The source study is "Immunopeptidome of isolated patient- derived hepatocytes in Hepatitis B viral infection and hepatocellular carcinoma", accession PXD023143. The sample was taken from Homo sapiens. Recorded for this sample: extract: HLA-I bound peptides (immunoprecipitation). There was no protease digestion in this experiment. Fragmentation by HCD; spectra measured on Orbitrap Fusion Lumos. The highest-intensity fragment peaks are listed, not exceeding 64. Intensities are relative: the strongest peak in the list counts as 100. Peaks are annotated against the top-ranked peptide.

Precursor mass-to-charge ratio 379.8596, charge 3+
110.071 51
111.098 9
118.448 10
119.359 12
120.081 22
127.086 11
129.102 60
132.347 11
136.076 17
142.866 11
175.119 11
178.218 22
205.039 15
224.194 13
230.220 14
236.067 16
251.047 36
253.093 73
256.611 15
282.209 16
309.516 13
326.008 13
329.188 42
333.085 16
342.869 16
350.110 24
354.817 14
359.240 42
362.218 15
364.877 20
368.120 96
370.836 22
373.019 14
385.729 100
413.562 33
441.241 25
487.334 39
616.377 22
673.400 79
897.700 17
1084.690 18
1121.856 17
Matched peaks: {"y3 +ARL": 359.240, "y4 +K": 487.334, "y5 +E": 616.377, "y6 +G": 673.400, "y7²⁺ +P": 385.729, "b2 +DH": 253.093, "b3 +D": 368.120, "b3-H2O": 350.110, "imm H": 110.071}
Matches:
1) DHDPGEKARL (high)
Modified residues: none | Elemental formula: C47H76N16O17 | Calculated mass: 1136.5574 Da | Mass error: -0.4 ppm | Cleavages seen: 6 of 9 | From protein: Receptor-type tyrosine-protein phosphatase kappa (PTPRK, Q15262) | Residues: 84-93 | Species: Homo sapiens | Measured neutral mass: 1136.557 Da | Order not shown by the fragments: D1-H2, A8-L10